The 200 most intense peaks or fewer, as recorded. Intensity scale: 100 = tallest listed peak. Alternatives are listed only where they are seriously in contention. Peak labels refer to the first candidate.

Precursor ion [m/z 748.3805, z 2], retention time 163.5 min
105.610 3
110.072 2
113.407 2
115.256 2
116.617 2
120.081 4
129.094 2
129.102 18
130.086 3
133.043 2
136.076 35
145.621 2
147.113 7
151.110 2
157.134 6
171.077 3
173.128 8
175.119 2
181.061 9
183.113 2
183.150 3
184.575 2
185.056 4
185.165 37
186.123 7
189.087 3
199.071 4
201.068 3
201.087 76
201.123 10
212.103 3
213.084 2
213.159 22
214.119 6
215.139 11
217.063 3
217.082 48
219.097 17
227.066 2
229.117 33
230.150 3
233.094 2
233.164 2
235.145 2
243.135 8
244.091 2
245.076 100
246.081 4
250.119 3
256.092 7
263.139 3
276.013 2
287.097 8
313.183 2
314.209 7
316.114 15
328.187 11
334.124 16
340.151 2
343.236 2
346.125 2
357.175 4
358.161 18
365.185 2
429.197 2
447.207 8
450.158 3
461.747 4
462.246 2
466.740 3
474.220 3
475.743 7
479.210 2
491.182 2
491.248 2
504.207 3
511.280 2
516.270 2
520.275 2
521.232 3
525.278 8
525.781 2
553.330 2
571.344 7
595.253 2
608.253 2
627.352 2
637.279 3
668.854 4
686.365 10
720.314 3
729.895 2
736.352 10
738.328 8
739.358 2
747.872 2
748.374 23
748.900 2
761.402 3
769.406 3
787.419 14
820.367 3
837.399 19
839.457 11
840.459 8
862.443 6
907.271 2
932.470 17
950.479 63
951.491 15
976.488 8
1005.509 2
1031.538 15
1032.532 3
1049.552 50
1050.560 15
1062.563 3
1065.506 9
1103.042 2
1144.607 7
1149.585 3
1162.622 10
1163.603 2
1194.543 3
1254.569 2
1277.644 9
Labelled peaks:
internal-ED	245.08
y2-H2O	201.09
b8	950.48
b9	1049.55
internal-DT	217.08
a2	185.17
immonium Y	136.08
internal-ID	229.12
p²⁺	748.37
b2	213.16
internal-IDE	358.16
b8-H2O	932.47
y2	219.10
y3	334.12
b9-H2O	1031.54
y3-H2O	316.11
b9 M+1	1050.56
b8 M+1	951.49
b7	787.42
internal-LT	215.14
internal-VID	328.19
b6	686.37
internal-ID-CO	201.12
b10	1162.62
b11	1277.64
y4	447.21
b9²⁺	525.28
b5	571.34
b3	314.21
b8²⁺	475.74
b10-H2O	1144.61
internal-ED M+1	246.08
internal-DT-H2O	199.07
internal-TK	230.15
internal-TKED	474.22
b7-H2O	769.41
internal-YV	263.14
b8-H2O²⁺	466.74
b9-H2O M+1	1032.53
internal-DT-CO	189.09
internal-EDT	346.13
y4-H2O	429.20
internal-YVID	491.25
b9-H2O²⁺	516.27
internal-DTYV	479.21
internal-YV-CO	235.15
b5-H2O	553.33
internal-LTK	343.24
internal-IDE-H2O	340.15
b9²⁺ M+1	525.78
internal-ED-H2O	227.07
Best match: VLTKEDTYVIDEA
Reliability: 99%
Could also be: none in contention
PTMs: none | Calculated mass: 1494.7454 Da | Precursor error: +0.7 ppm | Bonds covered: 9 of 12 | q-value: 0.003 | Peptide ends: one end was not made by the enzyme

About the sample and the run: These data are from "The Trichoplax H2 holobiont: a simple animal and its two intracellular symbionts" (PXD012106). Sample from Trichoplax sp. H2. The sample: material: whole animals. The proteins were cleaved with trypsin. Acquired on Q Exactive with HCD.